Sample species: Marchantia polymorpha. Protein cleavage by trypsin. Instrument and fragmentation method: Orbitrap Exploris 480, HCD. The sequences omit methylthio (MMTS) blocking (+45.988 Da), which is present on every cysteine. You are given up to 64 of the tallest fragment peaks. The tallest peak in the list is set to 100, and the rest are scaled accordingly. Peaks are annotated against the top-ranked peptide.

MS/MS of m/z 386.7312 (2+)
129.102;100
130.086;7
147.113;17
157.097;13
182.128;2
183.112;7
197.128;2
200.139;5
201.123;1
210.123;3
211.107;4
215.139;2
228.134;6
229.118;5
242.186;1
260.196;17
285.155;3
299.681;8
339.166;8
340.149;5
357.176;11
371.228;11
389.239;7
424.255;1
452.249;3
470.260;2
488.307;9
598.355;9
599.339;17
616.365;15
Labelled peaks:
* 147.113 = y1 +K
* 260.196 = y2 +I
* 389.239 = y3 +E
* 488.307 = y4 +V
* 616.365 = y5 +Q
* 157.097 = b2 +GV
* 285.155 = b3 +Q
* 130.086 = y1-NH3
* 242.186 = y2-H2O
* 371.228 = y3-H2O
* 598.355 = y5-H2O
* 599.339 = y5-NH3
* 299.681 = y5-H2O++
* 129.102 = a2
* 200.139 = int VQ-CO
* 201.123 = int VE-CO
* 211.107 = int VE-H2O
* 228.134 = int VQ
* 229.118 = int VE
* 339.166 = int QVE-H2O
* 357.176 = int QVE
* 470.260 = int QVEI
Leading candidate: GVQVEIK 98%
Mods: none; Calculated monoisotopic mass: 771.4491 Da; Precursor mass error: -1.6 ppm; Bonds covered: 5 of 6; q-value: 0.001; Precursor neutral mass: 771.448 Da